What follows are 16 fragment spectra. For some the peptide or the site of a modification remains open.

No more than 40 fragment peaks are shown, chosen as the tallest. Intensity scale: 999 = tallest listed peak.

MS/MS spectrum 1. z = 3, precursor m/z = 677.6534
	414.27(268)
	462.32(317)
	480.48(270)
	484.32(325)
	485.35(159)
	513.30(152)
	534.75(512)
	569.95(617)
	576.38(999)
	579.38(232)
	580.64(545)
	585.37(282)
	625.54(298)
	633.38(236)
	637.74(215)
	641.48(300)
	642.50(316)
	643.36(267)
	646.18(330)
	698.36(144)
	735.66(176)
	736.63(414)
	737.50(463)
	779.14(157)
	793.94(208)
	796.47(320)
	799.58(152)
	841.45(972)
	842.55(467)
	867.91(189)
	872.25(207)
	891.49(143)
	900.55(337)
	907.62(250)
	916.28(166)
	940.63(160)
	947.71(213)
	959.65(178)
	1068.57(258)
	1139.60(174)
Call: HC[Carbamidomethyl]IM[Oxidation]QAN[Deamidated]AEYHQSILAK (probable); HC[Carbamidomethyl]IM[Oxidation]Q[Deamidated]ANAEYHQSILAK (unlikely)
Same sequence; the site is what is uncertain.
Calculated mass: 2029.9350 Da
Mass error: +1.7 ppm
Backbone bonds with an ion: 8 of 16
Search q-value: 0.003
Precursor neutral mass: 2029.938 Da
Assignments for the first candidate: y10++ 580.64, y13++ 737.50, y7 796.47, y8++ 480.48, b15++ 907.62, y11++ 637.74, y16++ 947.71, b7 872.25, y15++ 867.91, y8 959.65, y5-H2O 513.30

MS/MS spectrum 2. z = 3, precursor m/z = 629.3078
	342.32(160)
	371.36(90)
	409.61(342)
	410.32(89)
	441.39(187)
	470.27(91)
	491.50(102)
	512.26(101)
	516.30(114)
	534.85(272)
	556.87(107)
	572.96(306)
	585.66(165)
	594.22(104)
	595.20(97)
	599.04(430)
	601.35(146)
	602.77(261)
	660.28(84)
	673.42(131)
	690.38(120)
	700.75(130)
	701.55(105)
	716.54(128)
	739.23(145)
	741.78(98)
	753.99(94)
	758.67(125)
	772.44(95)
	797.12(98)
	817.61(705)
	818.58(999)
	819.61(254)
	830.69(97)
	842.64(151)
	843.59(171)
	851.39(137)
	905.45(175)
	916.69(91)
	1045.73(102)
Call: [Carbamidomethyl]-GANAVGYTNYPDNVVFK (unlikely)
Precursor neutral mass: 1884.902 Da
Assignments: y7 818.58, y10++ 599.04, y7++ 409.61, b10++ 534.85, y7 M+1 819.61, b9 905.45, y15++ 851.39, b7-NH3 673.42, y13++ 758.67, b7 690.38, y8++ 491.50, b15++ 797.12, b5 470.27, b4 371.36

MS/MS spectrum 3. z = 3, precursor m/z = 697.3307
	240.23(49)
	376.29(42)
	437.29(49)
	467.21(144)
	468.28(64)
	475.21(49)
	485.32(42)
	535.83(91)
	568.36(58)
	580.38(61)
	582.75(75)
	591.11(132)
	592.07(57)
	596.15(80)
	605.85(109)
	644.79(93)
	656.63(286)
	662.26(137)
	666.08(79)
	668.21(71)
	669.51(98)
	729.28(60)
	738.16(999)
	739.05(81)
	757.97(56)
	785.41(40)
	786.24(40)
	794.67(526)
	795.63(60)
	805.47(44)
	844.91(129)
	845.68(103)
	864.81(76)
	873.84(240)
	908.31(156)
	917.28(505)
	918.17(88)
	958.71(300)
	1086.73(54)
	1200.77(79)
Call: EQSGTIYLQHADE[Carbamidomethyl]EREK (unlikely); EQSGTIYLQHADEE[Carbamidomethyl]REK (unlikely); EQSGTIYLQHADEERE[Carbamidomethyl]K (unlikely); EQSGTIYLQH[Carbamidomethyl]ADEEREK (unlikely)
Same sequence; the site is what is uncertain.
Precursor neutral mass: 2088.970 Da
Assignments for the first candidate: y11++ 738.16, y12++ 794.67, y15++ 917.28, y10++ 656.63, y14++ 873.84, b15++ or y15-H2O++ 908.31, y7++ 467.21, y9-H2O++ or y9-NH3++ 591.11, y13++ 844.91, y8++ 535.83, y14+++ 582.75, b2-H2O 240.23, a5 475.21, b5-H2O 485.32, y12-H2O++ 785.41

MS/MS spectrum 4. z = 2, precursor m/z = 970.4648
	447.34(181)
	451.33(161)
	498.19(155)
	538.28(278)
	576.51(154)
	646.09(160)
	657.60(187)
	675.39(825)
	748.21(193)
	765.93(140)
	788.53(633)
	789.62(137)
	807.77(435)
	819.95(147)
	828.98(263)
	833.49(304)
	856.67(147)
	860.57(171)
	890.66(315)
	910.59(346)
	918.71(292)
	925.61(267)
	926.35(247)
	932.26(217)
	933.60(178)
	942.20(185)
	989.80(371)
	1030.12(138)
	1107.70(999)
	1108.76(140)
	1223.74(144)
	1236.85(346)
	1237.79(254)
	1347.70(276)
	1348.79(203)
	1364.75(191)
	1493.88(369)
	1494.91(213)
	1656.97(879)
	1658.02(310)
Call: [Carbamidomethyl]-IIYEQEGVYIHSSC[Carbamidomethyl]GK (likely)
Precursor neutral mass: 1938.915 Da
Assignments: y10 1107.70, y14 1656.97, y6 675.39, y7 788.53, b8 989.80, y13 1493.88, y11 1236.85, b7 890.66, y14 M+1 1658.02, b6 833.49, y5 538.28, y12-NH3 1347.70, y14++ 828.98, y11 M+1 1237.79, y13 M+1 1494.91, y12-NH3 M+1 1348.79, y12 1364.75, b3 447.34, y8-H2O 933.60, y4 451.33, b4 576.51, y10 M+1 1108.76, y7 M+1 789.62

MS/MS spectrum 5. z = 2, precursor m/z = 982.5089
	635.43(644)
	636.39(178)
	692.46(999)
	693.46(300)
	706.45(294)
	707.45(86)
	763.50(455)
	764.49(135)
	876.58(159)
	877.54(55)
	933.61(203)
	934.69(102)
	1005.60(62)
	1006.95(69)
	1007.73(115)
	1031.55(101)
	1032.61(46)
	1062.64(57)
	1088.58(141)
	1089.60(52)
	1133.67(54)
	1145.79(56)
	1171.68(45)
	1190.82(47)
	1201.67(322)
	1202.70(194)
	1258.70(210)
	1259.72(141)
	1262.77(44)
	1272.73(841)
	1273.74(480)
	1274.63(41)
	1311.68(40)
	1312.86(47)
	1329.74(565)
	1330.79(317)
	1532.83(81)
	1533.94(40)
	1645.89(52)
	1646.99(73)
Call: unidentified
Precursor neutral mass: 1963.003 Da

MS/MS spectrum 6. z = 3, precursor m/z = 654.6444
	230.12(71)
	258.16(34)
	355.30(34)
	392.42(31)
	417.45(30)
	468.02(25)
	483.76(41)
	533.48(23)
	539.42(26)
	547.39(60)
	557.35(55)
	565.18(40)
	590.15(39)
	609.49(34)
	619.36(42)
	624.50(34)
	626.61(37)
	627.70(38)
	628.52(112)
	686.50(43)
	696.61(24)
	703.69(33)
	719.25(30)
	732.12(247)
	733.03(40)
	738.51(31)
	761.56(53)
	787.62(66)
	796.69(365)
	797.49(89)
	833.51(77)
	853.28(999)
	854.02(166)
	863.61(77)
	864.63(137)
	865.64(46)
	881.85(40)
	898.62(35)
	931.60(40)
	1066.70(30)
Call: [Carbamidomethyl]-SLLEGQEDHYNNLSASK (likely)
Precursor neutral mass: 1960.911 Da
Assignments: y15++ 853.28, y14++ 796.69, y13++ 732.12, b15++ 864.63, a2 230.12, b5 557.35, y6 619.36, b2 258.16, y4 392.42, b9 1066.70

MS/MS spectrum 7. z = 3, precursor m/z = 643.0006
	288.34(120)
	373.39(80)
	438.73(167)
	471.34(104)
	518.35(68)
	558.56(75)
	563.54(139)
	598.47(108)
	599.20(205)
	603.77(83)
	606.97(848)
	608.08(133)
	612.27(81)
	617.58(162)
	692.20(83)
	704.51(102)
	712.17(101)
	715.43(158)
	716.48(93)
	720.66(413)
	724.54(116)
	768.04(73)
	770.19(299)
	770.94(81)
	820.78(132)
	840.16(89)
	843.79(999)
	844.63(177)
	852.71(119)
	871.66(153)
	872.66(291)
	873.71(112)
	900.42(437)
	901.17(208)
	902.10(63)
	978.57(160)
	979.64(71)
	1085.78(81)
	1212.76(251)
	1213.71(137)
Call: KIFVGGIPHNC[Carbamidomethyl]GETELR (confident)
Calculated mass: 1925.9782 Da
Mass error: +0.9 ppm
Backbone bonds with an ion: 11 of 16
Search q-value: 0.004
Precursor neutral mass: 1925.980 Da
Assignments: y15++ 843.79, y10++ 606.97, y16++ 900.42, y13++ 720.66, y14++ 770.19, y10 1212.76, y8 978.57, b7 715.43, y10 M+1 1213.71, b15++ 820.78, y2 288.34, b4-NH3 471.34, y6 704.51, b7 M+1 716.48, y12++ 692.20, b11++ 612.27, y9++ 558.56, y8 M+1 979.64, y4 518.35

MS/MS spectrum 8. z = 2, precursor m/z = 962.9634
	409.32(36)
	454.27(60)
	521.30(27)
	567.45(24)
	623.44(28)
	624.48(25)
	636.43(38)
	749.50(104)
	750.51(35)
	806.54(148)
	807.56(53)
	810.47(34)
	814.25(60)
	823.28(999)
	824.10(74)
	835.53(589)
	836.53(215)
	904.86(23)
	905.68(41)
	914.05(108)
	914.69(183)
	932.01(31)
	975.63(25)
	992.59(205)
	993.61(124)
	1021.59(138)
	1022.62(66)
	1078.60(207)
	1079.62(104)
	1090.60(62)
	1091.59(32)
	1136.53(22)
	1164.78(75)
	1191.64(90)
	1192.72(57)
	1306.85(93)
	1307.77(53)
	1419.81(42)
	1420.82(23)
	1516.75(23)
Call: S[Phospho]IPQLDLGWPDTIAYR (confident)
Calculated mass: 1923.9132 Da
Mass error: -0.5 ppm
Backbone bonds with an ion: 9 of 15
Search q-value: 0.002
Precursor neutral mass: 1923.912 Da
Assignments: y14++ 823.28, y7 835.53, y7 M+1 836.53, y9 1078.60, b9-H3PO4 992.59, b8-H3PO4 806.54, y8 1021.59, b9-H3PO4 M+1 993.61, prec-H3PO4++ 914.05, y9 M+1 1079.62, b7-H3PO4 749.50, y11 1306.85, y10 1191.64, y8 M+1 1022.62, b9 1090.60, y10 M+1 1192.72, b8-H3PO4 M+1 807.56, y11 M+1 1307.77, y12 1419.81, b6-H3PO4 636.43, y3 409.32, b7-H3PO4 M+1 750.51, b9 M+1 1091.59, y5 623.44, b5-H3PO4 521.30, b13 1516.75, y12 M+1 1420.82

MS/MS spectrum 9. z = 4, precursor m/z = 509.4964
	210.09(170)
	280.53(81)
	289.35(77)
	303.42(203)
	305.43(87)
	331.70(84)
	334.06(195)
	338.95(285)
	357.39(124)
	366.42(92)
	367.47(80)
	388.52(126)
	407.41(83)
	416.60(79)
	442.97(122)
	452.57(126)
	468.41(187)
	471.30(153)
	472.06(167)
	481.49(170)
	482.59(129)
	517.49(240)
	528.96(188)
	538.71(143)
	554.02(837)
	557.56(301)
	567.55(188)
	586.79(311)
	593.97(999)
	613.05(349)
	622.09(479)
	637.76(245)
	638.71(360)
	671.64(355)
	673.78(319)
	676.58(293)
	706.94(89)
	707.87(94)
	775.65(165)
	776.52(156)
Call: QQTQHAVEGDC[Carbamidomethyl]DIH[Carbamidomethyl]VLK (unlikely); QQTQHAVEGDC[Carbamidomethyl]D[Carbamidomethyl]IHVLK (unlikely); QQTQHAVEGD[Carbamidomethyl]C[Carbamidomethyl]DIHVLK (unlikely); QQTQHAVE[Carbamidomethyl]GDC[Carbamidomethyl]DIHVLK (unlikely)
Same sequence; the site is what is uncertain.
Precursor neutral mass: 2033.956 Da
Assignments for the first candidate: y15+++ 593.97, y10++ 622.09, y11++ 671.64, y9++ 557.56, y13+++ 517.49, y8++ 528.96, y13++ 775.65, y7++ 471.30, y12++ 706.94

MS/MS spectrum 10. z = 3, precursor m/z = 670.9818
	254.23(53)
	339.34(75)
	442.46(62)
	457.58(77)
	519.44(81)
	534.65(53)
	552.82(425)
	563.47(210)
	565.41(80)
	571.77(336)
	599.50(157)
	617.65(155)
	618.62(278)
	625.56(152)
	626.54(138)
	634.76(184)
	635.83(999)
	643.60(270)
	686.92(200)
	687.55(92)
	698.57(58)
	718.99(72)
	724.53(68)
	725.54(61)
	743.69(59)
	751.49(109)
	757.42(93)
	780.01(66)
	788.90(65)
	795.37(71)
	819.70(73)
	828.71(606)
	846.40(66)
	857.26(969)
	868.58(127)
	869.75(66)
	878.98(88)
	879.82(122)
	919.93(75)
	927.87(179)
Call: none found
Precursor neutral mass: 2009.924 Da

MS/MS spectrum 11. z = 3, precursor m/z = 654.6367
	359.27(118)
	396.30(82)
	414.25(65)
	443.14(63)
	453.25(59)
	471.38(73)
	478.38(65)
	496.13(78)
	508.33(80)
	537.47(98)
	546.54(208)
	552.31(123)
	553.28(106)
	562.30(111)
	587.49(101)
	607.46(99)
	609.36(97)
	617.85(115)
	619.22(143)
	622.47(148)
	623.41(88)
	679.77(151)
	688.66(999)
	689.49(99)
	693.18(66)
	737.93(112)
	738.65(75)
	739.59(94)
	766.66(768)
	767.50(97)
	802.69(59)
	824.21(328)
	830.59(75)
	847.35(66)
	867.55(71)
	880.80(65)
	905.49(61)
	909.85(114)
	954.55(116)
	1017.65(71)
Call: GSGNN[Deamidated]GVGNIHSGAWGHPSR (probable)
Calculated mass: 1960.8888 Da
Mass error: -0.3 ppm
Backbone bonds with an ion: 10 of 19
Precursor neutral mass: 1960.888 Da
Assignments: y13++ 688.66, y15++ 766.66, y16++ 824.21, y10++ 546.54, y3 359.27, y9 954.55, y18++ 909.85, y14++ 737.93, b7 587.49, y10-H2O++ 537.47, y6 739.59, y8 867.55, b5-NH3 414.25, b17++ 802.69

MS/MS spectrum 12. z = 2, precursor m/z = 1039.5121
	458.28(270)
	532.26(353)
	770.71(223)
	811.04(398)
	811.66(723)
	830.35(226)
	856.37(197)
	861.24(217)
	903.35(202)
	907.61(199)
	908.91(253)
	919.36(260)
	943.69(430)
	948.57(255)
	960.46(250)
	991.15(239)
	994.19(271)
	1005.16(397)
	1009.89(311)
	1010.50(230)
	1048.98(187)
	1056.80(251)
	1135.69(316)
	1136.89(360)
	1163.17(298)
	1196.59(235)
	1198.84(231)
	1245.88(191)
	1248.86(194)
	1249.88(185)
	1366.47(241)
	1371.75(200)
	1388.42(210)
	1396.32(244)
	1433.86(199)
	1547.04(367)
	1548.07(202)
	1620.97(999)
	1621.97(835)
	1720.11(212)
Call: [Formyl]-TTQVPQFILDDFIQNDR (probable)
Calculated mass: 2077.0116 Da
Mass error: -1.0 ppm
Backbone bonds with an ion: 8 of 16
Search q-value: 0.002
Precursor neutral mass: 2077.010 Da
Assignments: y13 1620.97, y13 M+1 1621.97, b8 943.69, y13++ 811.04, b13 1547.04, y4 532.26, y9 1135.69, b4 458.28, b9 1056.80, b7 830.35, y14 1720.11, b13 M+1 1548.07, y7 907.61, b12 1433.86, y10 1248.86, y10 M+1 1249.88

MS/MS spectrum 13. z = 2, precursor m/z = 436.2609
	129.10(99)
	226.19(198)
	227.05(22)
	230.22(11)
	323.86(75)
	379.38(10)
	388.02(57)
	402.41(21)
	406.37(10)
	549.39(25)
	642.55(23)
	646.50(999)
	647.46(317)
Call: PKPFLNR (confident)
Calculated mass: 870.5076 Da
Mass error: -0.4 ppm
Backbone bonds with an ion: 4 of 6
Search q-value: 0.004
Precursor neutral mass: 870.507 Da
Assignments: y5 646.50, y5 M+1 647.46, b2 226.19, y5++ 323.86, y6++ 388.02, y4 549.39, y3 402.41

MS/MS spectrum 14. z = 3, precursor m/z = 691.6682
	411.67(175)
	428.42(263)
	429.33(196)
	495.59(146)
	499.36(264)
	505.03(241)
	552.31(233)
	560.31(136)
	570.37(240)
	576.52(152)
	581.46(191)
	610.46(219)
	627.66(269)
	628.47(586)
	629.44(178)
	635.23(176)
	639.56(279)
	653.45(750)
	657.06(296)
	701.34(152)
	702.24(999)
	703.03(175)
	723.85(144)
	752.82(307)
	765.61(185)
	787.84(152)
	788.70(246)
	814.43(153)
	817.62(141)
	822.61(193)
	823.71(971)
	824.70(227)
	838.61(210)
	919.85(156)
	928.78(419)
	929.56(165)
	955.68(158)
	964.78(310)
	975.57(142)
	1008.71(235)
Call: ASGD[Dehydrated]KETPPAEGEGHEAPIAK (unlikely); ASGDKE[Dehydrated]TPPAEGEGHEAPIAK (unlikely); AS[Dehydrated]GDKETPPAEGEGHEAPIAK (unlikely); ASGDKET[Dehydrated]PPAEGEGHEAPIAK (unlikely)
Same sequence; the site is what is uncertain.
Precursor neutral mass: 2071.983 Da
Assignments for the first candidate: y14++ 702.24, b17++ 823.71, y13++ 653.45, y6 628.47, b19++ 928.78, y15++ 752.82, y5 499.36, y4 428.42, y10++ 505.03, b6 570.37, y10 1008.71, y6-H2O 610.46, y8 822.61, y7 765.61, y6 M+1 629.44, b17-H2O++ 814.43

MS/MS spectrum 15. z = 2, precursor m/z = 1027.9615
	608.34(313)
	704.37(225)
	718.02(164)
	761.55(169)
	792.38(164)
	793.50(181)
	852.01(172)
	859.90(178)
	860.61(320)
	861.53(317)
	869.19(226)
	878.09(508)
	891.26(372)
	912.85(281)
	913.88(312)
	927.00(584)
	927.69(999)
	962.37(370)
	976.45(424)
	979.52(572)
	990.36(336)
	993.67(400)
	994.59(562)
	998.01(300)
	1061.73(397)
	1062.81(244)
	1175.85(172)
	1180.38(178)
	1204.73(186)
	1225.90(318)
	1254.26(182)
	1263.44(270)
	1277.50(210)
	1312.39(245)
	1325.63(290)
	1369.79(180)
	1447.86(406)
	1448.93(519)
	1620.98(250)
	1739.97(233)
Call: SSSSSGDPSSDPLGS[Phospho]PTLLAL (likely)
Precursor neutral mass: 2053.908 Da
Assignments: b11 994.59, b11-H2O 976.45, y14 1447.86, y10 1061.73, b7 608.34, y10 M+1 1062.81, b18 1739.97, b13 1204.73, b9 792.38

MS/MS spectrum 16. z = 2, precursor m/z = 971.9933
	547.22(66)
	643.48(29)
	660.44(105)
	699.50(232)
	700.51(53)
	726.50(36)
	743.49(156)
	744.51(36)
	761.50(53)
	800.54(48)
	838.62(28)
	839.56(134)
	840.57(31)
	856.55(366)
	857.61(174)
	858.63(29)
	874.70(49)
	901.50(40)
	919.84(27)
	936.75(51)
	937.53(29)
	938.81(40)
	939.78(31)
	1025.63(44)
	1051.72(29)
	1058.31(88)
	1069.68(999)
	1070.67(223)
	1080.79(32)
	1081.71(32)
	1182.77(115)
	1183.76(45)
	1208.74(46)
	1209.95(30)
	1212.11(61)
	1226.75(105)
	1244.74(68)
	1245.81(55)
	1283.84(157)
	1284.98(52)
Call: SSSD[Carbamidomethyl]LITLPATTPPC[Carbamidomethyl]PTK (unlikely); [Carbamidomethyl]-SSSDLITLPATTPPC[Carbamidomethyl]PTK (unlikely)
Same sequence; the site is what is uncertain.
Precursor neutral mass: 1941.972 Da
Assignments for the first candidate: y10 1069.68, b8-H2O 856.55, y6 699.50, y10 M+1 1070.67, b8-H2O M+1 857.61, y12 1283.84, b7-H2O 743.49, y11 1182.77, b6 660.44, b12-H2O 1226.75, b12 1244.74, b5 547.22, b12 M+1 1245.81, y6 M+1 700.51, b7 761.50, y12 M+1 1284.98, b8 874.70, y7 800.54, y11 M+1 1183.76, y8 901.50, y10-H2O 1051.72

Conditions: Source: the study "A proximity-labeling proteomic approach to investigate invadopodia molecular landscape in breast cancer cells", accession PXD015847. organism=Homo sapiens. Protease: trypsin. Run on LTQ Orbitrap Velos. Low-resolution MS/MS; allow 0.5 m/z on fragment masses.